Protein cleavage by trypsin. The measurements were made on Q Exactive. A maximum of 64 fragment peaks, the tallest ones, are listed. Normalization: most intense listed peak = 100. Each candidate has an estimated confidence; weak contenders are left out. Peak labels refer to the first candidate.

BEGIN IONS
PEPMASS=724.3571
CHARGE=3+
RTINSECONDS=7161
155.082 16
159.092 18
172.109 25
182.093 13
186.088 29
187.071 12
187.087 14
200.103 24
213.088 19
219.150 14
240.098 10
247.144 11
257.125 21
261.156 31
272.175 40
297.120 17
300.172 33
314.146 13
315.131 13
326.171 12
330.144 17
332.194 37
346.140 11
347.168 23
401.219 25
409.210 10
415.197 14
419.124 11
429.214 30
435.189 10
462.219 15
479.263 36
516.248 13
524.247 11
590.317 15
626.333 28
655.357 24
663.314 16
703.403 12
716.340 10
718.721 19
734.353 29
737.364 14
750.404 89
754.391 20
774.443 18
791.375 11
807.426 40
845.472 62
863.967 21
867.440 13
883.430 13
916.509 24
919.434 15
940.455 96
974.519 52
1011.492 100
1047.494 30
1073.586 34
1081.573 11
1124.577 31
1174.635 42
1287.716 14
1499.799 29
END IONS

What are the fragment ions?
* 261.156 = y2
* 332.194 = y3
* 479.263 = y4
* 626.333 = y5
* 754.391 = y6
* 883.430 = y7
* 940.455 = y8
* 1011.492 = y9
* 1124.577 = y10
* 300.172 = b2
* 415.197 = b3
* 516.248 = b4
* 663.314 = b5
* 734.353 = b6
* 791.375 = b7
* 919.434 = b8
* 1047.494 = b9
* 737.364 = y6-NH3
* 462.219 = y8-NH3²⁺
* 716.340 = b6-H2O
* 272.175 = a2
* 186.088 = internal GQ
* 187.071 = internal GE
* 257.125 = internal QQ
* 297.120 = internal GEQ-H2O
* 314.146 = internal GQQ
* 315.131 = internal GEQ
* 435.189 = internal DTFA
* 159.092 = imm W

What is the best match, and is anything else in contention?
LWDTFAGQQLAGEQFFANK
Posterior probability: 99%
Further peaks fit a co-eluting peptide: QAFVLNPDLTVEAALKDAEK, 3+, precursor 724.72. Ions: b2 200.103, y5 590.317, y6 703.403, y7 774.443, y8 845.472, y9 974.519, y10 1073.586, y11 1174.635, y12 1287.716, y14 1499.799